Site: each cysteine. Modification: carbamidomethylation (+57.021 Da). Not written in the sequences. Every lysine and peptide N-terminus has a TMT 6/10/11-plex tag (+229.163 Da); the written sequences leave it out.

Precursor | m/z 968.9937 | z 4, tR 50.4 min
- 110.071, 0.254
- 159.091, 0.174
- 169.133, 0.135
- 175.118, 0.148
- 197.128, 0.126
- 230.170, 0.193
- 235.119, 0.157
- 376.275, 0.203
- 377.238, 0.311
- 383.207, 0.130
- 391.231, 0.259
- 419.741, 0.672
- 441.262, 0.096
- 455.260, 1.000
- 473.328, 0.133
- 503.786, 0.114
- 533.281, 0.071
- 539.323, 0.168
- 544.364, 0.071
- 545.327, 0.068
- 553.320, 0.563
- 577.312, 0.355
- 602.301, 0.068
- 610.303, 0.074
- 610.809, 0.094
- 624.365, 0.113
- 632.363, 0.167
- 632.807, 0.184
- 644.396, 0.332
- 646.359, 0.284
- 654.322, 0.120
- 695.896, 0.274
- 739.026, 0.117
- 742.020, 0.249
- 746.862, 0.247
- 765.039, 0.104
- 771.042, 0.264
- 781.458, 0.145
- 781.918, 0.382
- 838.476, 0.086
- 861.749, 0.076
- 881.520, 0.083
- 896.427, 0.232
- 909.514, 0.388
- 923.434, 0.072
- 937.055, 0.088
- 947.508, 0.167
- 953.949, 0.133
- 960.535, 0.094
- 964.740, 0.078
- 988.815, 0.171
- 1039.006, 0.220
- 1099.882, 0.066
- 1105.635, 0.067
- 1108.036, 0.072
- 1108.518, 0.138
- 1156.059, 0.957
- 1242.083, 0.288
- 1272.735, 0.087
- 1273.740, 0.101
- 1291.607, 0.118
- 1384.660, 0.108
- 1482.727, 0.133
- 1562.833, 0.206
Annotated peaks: 175.118 y1 +R; 577.312 y5; 896.427 y8 +FGD; 632.807 y11 2+ +RPD; 746.862 y13 2+ +LD; 953.949 y17 2+; 1039.006 y19 2+ +GL; 1156.059 y21 2+ +PH; 771.042 y21 3+; 1242.083 y23 2+ +GD; 1291.607 y24 2+ +V; 1384.660 y25 2+ +W; 923.434 y25 3+; 1482.727 y27 2+ +PV; 988.815 y27 3+; 377.238 b1 +F; 545.327 b3 +PA; 644.396 b4 +V; 781.458 b5 +H; 391.231 b5 2+; 838.476 b6 +G; 419.741 b6 2+; 909.514 b7 +A; 455.260 b7 2+; 503.786 b8 2+ +P; 1105.635 b9 +V; 553.320 b9 2+; 646.359 b10 2+ +W; 695.896 b11 2+ +V; 1562.833 b13 +GD; 781.918 b13 2+; 881.520 a7; 964.740 precursor-NH3 4+; 169.133 int PV-CO; 197.128 int PV; 235.119 int PH; 383.207 int PVW; 533.281 int PAVHGA; 654.322 int PVWVGD; 110.071 immonium H; 159.091 immonium W; 230.170 whole tag
Assignment: FPAVHGAPVWVGDPHGLGIEDLDRPDFGDAVTMR, probability 0.99
Modified residues: only the fixed ones; Molecular formula: C172[13C]4H263N46[15N]O50S; Calculated mass: 3871.9307 Da; Error: +3.9 ppm; Source protein: Hydro-lyase (E8L03_06735, A0ABX6NFU8); Order not fixed by the main ion series: P2-A3, G12-D13, P14-H15, G16-L17, G18-D21, L22-D23, R24-D26, F27-D29, A30-M33

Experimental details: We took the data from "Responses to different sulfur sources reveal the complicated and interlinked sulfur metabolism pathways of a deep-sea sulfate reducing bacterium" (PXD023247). Sample species: Oceanidesulfovibrio marinus. Experimental condition: run type: fraction series; strain: CS1; material: cells. Cleavage enzyme: trypsin. The instrument in this experiment was Q Exactive Plus; ions were fragmented by HCD.